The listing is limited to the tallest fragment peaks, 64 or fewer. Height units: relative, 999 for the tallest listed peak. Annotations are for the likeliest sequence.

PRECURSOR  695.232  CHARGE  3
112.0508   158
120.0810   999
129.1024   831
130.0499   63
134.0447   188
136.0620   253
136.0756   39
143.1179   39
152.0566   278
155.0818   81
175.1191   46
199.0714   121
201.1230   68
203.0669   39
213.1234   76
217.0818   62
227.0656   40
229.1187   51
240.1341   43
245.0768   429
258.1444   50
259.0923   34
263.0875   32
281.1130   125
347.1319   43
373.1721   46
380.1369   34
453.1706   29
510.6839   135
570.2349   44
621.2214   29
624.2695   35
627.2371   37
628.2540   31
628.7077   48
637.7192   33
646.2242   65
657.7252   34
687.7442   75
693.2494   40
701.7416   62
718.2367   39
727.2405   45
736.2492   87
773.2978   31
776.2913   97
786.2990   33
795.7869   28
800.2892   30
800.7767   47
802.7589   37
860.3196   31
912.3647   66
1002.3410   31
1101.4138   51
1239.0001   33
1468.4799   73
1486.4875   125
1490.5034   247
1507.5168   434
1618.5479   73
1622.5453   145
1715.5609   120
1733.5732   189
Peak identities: 134.04 = y1, 281.11 = y2, 258.14 = b2, 373.17 = b3, 240.13 = b2-H2O, 120.08 = immonium F
Interpretation: KEDS[Phospho]ESS[Phospho]DEDM[Oxidation]GFGLFD
Estimated confidence: about even, 40%
Alternatives: KEDS[Phospho]ES[Phospho]SDEDM[Oxidation]GFGLFD (less likely, 25%); KEDSES[Phospho]S[Phospho]DEDM[Oxidation]GFGLFD (less likely, 25%)
Same sequence; the site is what is uncertain.
Organism: Exaiptasia diaphana

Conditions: Biological source: Exaiptasia diaphana. Sample details: material: whole anemones; extract: TiO2 phosphopeptide enrichment after high pH fractionation. The digestion used trypsin. Processing: isotope clusters collapsed and converted to charge 1; other peaks left as measured.